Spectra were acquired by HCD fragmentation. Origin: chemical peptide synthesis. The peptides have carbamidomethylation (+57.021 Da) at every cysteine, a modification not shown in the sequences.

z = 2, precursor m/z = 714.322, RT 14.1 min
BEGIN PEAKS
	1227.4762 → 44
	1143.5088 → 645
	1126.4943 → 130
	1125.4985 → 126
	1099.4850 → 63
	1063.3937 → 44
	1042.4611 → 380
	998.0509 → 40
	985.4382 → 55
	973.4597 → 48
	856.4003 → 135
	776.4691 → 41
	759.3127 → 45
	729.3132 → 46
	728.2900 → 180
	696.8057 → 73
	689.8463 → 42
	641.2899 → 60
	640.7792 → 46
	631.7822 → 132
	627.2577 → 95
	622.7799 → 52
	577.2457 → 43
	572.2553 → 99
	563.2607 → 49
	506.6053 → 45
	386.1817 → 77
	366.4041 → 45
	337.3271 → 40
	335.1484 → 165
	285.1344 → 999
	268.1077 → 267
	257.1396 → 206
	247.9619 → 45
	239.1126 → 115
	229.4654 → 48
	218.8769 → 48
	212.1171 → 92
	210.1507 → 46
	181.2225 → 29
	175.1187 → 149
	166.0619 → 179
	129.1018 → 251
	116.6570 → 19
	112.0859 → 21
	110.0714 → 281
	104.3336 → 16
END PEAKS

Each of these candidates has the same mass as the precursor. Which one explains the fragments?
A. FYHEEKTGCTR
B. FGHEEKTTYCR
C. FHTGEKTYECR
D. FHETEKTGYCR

(C)
Ion matches (b and y): 4 for A, 4 for B, 10 for C and 7 for D.

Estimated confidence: very strong, 99%
What each peak is: 110.0714 immonium H; 112.0859 immonium R-NH3; 175.1187 y1; 239.1126 internal HT; 257.1396 a2; 285.1344 b2; 335.1484 y2; 386.1817 b3; 627.2577 y4; 631.7822 y10-H2O++; 640.7792 y10++; 856.4003 y6; 985.4382 y7; 1042.4611 y8; 1125.4985 y9-H2O; 1126.4943 y9-NH3; 1143.5088 y9